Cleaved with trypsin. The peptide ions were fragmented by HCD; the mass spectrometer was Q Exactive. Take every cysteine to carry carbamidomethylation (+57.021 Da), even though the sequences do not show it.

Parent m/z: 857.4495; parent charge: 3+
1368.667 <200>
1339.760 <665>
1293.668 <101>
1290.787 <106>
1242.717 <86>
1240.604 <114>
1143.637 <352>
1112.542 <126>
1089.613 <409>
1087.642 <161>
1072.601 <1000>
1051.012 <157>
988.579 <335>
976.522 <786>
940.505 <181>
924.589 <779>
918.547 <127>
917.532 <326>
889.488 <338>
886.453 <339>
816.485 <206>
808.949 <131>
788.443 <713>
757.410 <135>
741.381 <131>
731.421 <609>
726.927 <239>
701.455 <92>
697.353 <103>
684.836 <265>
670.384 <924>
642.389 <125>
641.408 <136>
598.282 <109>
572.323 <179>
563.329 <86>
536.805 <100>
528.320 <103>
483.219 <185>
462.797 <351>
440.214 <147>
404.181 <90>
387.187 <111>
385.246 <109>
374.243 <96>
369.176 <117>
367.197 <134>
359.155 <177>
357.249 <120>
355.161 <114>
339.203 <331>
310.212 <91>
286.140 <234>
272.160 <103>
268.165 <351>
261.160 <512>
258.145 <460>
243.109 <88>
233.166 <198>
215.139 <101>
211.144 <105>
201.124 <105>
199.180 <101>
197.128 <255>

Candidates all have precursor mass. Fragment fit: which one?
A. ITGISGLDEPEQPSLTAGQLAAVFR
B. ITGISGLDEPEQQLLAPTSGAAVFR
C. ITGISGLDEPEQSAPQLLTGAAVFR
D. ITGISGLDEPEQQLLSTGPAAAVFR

ITGISGLDEPEQQLLSTGPAAAVFR, option D. Count the b and y ions that match: 9 for A, 12 for B, 9 for C and 15 for D.

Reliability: 90%
Annotation:
- 197.128: b2-H2O
- 215.139: b2
- 258.145: int GIS
- 272.160: b3
- 286.140: int GLD
- 355.161: int PEQ
- 357.249: a4
- 385.246: b4
- 483.219: int PEQQ
- 563.329: y5
- 642.389: b7
- 731.421: y7
- 757.410: b8
- 788.443: y8
- 886.453: b9
- 889.488: y9
- 976.522: y10
- 1089.613: y11
- 1112.542: b11
- 1240.604: b12
- 1368.667: b13